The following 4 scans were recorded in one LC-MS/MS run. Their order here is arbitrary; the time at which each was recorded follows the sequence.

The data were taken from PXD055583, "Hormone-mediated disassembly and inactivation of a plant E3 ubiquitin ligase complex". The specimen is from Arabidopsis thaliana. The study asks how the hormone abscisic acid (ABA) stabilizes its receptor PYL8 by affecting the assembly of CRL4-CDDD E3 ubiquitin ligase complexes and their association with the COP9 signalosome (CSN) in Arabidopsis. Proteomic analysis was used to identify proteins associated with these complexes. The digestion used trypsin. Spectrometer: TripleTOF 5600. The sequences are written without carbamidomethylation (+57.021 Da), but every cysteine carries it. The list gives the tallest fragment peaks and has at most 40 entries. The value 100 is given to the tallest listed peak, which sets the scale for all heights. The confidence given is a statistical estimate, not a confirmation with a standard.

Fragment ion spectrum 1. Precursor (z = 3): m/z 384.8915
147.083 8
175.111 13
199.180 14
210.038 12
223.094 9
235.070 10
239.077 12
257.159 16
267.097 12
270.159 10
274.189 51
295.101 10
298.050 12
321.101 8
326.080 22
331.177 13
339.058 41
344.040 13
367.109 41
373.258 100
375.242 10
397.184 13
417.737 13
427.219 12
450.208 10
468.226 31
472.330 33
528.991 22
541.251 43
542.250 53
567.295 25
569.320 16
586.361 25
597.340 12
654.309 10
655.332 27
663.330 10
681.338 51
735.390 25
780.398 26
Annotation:
m/z 274.189: y2+
m/z 373.258: y3+
m/z 472.330: y4+
m/z 586.361: y5+
m/z 397.184: b4+
m/z 468.226: b5+
m/z 567.295: b6+
m/z 681.338: b7+
m/z 780.398: b8+
m/z 257.159: y2-NH3+
m/z 450.208: b5-H2O+
m/z 663.330: b7-H2O+
Likeliest peptide: STHAAVNVVVR
Probability: 0.99
Recorded at 34.4 min

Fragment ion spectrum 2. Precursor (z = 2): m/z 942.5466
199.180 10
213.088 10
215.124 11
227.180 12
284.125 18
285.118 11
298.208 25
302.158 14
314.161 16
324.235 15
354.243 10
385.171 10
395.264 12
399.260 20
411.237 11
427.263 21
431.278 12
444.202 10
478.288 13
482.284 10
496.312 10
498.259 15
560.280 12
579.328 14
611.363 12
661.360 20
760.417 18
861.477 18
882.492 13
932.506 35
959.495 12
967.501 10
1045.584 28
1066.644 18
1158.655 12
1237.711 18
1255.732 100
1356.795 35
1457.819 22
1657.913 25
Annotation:
m/z 661.360: y6+
m/z 760.417: y7+
m/z 861.477: y8+
m/z 932.506: y9+
m/z 1045.584: y10+
m/z 1158.655: y11+
m/z 1255.732: y12+
m/z 1356.795: y13+
m/z 1457.819: y14+
m/z 1657.913: y16+
m/z 227.180: b2+
m/z 298.208: b3+
m/z 427.263: b4+
m/z 1237.711: y12-H2O+
m/z 199.180: a2+
m/z 399.260: a4+
m/z 496.312: int PILAT
Likeliest peptide: LLAETTPILATVTEGLNK
Probability: 0.99
Recorded at 104.1 min

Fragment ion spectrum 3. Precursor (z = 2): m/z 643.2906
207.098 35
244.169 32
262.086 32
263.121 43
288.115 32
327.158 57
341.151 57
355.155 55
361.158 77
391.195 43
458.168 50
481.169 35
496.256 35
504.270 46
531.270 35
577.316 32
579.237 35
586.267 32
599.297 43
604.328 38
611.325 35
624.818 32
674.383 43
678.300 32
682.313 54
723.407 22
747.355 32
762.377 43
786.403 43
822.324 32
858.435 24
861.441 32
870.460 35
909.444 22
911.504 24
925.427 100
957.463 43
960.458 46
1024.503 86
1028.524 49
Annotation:
m/z 244.169: y2+
m/z 391.195: y3+
m/z 762.377: y6+
m/z 925.427: y7+
m/z 1024.503: y8+
m/z 586.267: y9++
m/z 262.086: b2+
m/z 361.158: b3+
m/z 861.441: y7-CH4SO+
Likeliest peptide: NM(ox)VYEEIM(ox)PK
Probability: 0.98
Recorded at 45.4 min

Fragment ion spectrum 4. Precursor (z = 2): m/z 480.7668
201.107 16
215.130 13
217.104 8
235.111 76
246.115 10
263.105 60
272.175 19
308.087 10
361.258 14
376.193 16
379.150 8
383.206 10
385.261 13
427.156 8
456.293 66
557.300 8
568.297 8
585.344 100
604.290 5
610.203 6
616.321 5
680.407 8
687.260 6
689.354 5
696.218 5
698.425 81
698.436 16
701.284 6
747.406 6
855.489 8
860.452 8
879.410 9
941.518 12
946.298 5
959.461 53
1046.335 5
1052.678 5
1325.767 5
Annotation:
m/z 272.175: y2+
m/z 385.261: y3+
m/z 456.293: y4+
m/z 585.344: y5+
m/z 698.425: y6+
m/z 263.105: b2+
m/z 376.193: b3+
m/z 689.354: b6+
m/z 680.407: y6-H2O+
m/z 235.111: a2+
Likeliest peptide: DFLEALPR
Probability: 0.99
Recorded at 76.9 min